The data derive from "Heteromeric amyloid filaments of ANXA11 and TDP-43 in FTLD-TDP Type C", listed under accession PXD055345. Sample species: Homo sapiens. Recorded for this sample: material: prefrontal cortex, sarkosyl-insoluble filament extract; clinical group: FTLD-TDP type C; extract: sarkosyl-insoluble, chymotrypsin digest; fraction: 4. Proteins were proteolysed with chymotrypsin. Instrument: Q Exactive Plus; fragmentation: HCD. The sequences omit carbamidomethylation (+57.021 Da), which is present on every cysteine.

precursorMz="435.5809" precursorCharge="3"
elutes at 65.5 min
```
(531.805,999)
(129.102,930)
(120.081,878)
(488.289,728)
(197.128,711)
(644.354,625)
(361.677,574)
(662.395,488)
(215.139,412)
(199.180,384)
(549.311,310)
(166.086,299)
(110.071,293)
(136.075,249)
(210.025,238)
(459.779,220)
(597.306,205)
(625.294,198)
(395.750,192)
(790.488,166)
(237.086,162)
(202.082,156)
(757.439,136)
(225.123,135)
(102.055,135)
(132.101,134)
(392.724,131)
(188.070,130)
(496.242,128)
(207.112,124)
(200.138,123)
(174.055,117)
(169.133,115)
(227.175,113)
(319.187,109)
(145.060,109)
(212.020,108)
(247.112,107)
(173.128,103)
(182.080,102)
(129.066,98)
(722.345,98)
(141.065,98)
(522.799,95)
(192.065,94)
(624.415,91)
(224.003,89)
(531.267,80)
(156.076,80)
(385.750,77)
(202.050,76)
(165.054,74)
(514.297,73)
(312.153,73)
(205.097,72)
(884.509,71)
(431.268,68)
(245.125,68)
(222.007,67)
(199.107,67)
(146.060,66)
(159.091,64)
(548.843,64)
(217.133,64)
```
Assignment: ELSGGAKINRIF
Confidence in the match: 99%
Modifications: none | Calculated mass: 1303.7248 Da | Precursor mass error: -3.0 ppm | Explained intensity: 40% | Cleavages seen: 8 of 11 | From protein: Dynamin-3 (DNM3, Q9UQ16) | Position in protein: 355-366 | Residues the ladder does not order: E1-L2, N9-I11
Fragment annotation:
```
(531.805,999) <y10++>
(129.102,930) <n/a>
(120.081,878) <immonium F>
(488.289,728) <y9++>
(197.128,711) <n/a>
(644.354,625) <n/a>
(361.677,574) <n/a>
(662.395,488) <y5>
(215.139,412) <a2>
(199.180,384) <n/a>
(549.311,310) <y4>
(166.086,299) <y1>
(110.071,293) <n/a>
(136.075,249) <n/a>
(210.025,238) <n/a>
(459.779,220) <y8++>
(597.306,205) <n/a>
(625.294,198) <n/a>
(395.750,192) <y6++>
(790.488,166) <y6>
(237.086,162) <n/a>
(202.082,156) <internal SGG>
(757.439,136) <n/a>
(225.123,135) <b2-H2O>
(102.055,135) <a1>
(132.101,134) <n/a>
(392.724,131) <n/a>
(188.070,130) <n/a>
(496.242,128) <n/a>
(207.112,124) <n/a>
(200.138,123) <n/a>
(174.055,117) <n/a>
(169.133,115) <n/a>
(227.175,113) <n/a>
(319.187,109) <n/a>
(145.060,109) <n/a>
(212.020,108) <n/a>
(247.112,107) <n/a>
(173.128,103) <n/a>
(182.080,102) <n/a>
(129.066,98) <n/a>
(722.345,98) <n/a>
(141.065,98) <n/a>
(522.799,95) <y10-H2O++>
(192.065,94) <n/a>
(624.415,91) <n/a>
(224.003,89) <n/a>
(531.267,80) <n/a>
(156.076,80) <n/a>
(385.750,77) <n/a>
(202.050,76) <n/a>
(165.054,74) <n/a>
(514.297,73) <n/a>
(312.153,73) <b3-H2O>
(205.097,72) <n/a>
(884.509,71) <n/a>
(431.268,68) <y7++>
(245.125,68) <n/a>
(222.007,67) <n/a>
(199.107,67) <n/a>
(146.060,66) <n/a>
(159.091,64) <n/a>
(548.843,64) <n/a>
(217.133,64) <n/a>
```